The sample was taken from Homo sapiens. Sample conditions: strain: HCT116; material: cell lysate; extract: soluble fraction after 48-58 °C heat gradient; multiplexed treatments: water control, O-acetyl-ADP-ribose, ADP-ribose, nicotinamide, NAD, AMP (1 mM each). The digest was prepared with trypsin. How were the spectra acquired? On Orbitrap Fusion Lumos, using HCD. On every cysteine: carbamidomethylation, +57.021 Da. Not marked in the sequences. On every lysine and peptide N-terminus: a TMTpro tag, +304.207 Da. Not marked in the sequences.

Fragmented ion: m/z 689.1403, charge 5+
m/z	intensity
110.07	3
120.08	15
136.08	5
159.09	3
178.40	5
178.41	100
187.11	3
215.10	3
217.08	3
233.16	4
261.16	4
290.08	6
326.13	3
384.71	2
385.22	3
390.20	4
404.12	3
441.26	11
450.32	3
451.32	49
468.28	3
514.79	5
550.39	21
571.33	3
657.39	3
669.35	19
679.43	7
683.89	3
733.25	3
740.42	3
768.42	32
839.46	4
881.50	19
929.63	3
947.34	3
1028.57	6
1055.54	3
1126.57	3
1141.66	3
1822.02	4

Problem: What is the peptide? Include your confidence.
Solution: {"YSNVIFLEVDVDDCQDVASECEVK": 0.99}

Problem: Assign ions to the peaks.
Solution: 451.32 y_1 | 550.39 y_2 | 679.43 y_3 | 839.46 y_4 | 1055.54 y_6 | 1126.57 y_7 | 468.28 b_1 | 669.35 b_3 | 768.42 b_4 | 881.50 b_5 | 1028.57 b_6 | 1141.66 b_7 | 740.42 a_4 | 187.11 internal-VD-28 | 215.10 internal-VD | 217.08 internal-SE | 233.16 internal-IF-28 | 261.16 internal-IF | 290.08 internal-EC | 390.20 internal-FLE | 404.12 internal-DCQ | 120.08 F immonium | 136.08 Y immonium